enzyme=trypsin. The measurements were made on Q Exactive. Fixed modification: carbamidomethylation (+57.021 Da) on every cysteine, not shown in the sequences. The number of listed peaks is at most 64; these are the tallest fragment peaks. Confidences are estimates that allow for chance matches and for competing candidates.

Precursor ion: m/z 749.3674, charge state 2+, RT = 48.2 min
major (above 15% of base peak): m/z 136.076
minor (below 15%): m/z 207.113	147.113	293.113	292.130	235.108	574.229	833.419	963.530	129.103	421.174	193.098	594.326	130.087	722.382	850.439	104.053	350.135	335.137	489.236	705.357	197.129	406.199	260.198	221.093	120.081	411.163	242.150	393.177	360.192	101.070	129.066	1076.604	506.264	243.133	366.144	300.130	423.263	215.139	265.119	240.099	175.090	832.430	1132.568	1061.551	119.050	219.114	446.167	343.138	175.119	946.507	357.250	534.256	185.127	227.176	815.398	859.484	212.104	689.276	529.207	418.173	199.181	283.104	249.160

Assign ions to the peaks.
* 104.053 = Imm-M
* 129.103 = y1-H2O
* 130.087 = y1-NH3
* 136.076 = Imm-Y
* 147.113 = y1
* 185.127 = internal AL
* 199.181 = internal LI-CO
* 207.113 = a2
* 227.176 = internal LI
* 235.108 = b2
* 260.198 = y2
* 366.144 = b3
* 859.484 = y9
* 946.507 = y10
* 1061.551 = y11
* 1132.568 = y12

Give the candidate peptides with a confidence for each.
AYMADSSADAAALIK
Probability correct: 99%
Further peaks fit a co-eluting peptide: AGYELIQQGNYIK (2+, m/z 748.89): b2 129.066, b3 292.130, b4 421.174, y3 423.263, b5 534.256, y5 594.326, y6 722.382, y7 850.439, y8 963.530, y9 1076.604